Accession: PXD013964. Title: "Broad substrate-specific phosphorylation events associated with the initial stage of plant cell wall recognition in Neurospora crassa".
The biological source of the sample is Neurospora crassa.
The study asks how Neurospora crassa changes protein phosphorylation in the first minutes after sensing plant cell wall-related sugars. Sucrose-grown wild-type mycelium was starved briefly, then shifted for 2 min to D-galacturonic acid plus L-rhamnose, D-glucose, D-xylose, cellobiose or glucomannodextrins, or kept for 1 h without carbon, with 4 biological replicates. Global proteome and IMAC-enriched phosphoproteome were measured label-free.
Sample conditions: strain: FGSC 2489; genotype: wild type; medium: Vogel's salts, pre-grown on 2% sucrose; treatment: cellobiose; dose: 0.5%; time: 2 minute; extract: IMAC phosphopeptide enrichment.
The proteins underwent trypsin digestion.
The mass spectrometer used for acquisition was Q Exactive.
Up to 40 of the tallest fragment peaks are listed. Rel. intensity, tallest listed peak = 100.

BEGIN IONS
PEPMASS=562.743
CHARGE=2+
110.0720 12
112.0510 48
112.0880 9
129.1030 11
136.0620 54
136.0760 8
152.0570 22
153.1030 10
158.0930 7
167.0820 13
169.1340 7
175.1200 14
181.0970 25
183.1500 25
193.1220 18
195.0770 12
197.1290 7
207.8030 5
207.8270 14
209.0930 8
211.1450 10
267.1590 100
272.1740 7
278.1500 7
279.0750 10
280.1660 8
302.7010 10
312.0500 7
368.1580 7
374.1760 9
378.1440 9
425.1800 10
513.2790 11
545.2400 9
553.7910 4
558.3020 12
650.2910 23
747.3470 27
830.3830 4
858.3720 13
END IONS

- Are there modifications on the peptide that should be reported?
  Yes, it is modified: phosphorylation on T3.

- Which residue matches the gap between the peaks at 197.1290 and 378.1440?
  They sit 181.0150 apart, and that matches threonine (T) with phosphorylation (residue mass 181.0140).

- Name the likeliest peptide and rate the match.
  VPT(ph)PPQGPHD
Assignment confidence: very strong

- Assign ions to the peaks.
  110.07  immonium H
169.13  a2
197.13  b2
280.17  b3-98
368.16  y3
374.18  y7(2+)
378.14  b3
425.18  y4
650.29  y6
747.35  y7
830.38  y8-98

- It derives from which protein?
  Uncharacterized protein (NCU05723, U9WGC6), residues 259 to 268.

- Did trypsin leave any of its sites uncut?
  None present.

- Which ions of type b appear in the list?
  b2 and b3.

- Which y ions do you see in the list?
  y3, y4, y6 and y7.